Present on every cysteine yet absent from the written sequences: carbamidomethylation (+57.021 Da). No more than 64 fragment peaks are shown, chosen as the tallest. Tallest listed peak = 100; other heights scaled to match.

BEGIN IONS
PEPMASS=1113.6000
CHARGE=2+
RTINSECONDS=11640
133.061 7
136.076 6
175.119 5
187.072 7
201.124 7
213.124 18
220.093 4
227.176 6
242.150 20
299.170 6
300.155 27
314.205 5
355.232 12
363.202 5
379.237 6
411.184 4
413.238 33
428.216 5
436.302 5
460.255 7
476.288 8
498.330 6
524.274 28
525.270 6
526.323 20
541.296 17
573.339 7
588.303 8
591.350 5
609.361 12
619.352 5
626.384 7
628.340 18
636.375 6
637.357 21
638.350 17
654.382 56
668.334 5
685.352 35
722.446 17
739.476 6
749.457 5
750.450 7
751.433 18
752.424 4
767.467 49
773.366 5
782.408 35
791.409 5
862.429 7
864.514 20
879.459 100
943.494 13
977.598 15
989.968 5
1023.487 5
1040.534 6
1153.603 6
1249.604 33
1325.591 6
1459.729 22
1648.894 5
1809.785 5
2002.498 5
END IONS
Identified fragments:
mz,ion
133.061,y_1
187.072,int GE
201.124,int LS
220.093,y_2
227.176,int LI
242.150,b_2
299.170,int QLG
300.155,int LGE
355.232,b_3
363.202,int PPPA
379.237,int PIPA
413.238,int LGEL
428.216,int QLGE
460.255,int PPPPA
476.288,int PPPAL
524.274,b_5-NH3
541.296,b_5
573.339,int PPPPAL
588.303,y_6
626.384,a_6
636.375,b_6-H2O
637.357,b_6-NH3
654.382,b_6
668.334,y_7-NH3
685.352,y_7
739.476,a_7
749.457,b_7-H2O
750.450,b_7-NH3
767.467,b_7
782.408,y_8
862.429,y_9-NH3
864.514,b_8
879.459,y_9
977.598,b_9
1249.604,y_13
1459.729,y_15
Peptide matches:
1) LQLGELIPIPADSPPPPALSSN (very high, 99%)
Modifications: none; Share of listed intensity explained: 73%; Bond coverage: 13 of 21; Residues whose order the peaks leave open: L1-Q2, G4-E5, P10-S13, P17-S20

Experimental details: Organism: Homo sapiens. Recorded for this sample: material: prostate tissue, formalin-fixed paraffin-embedded; method: Super-SILAC spike-in standard, SAX fractionation, Q Exactive; extract: whole cell protein extract, FASP digest. Fragmentation used: HCD.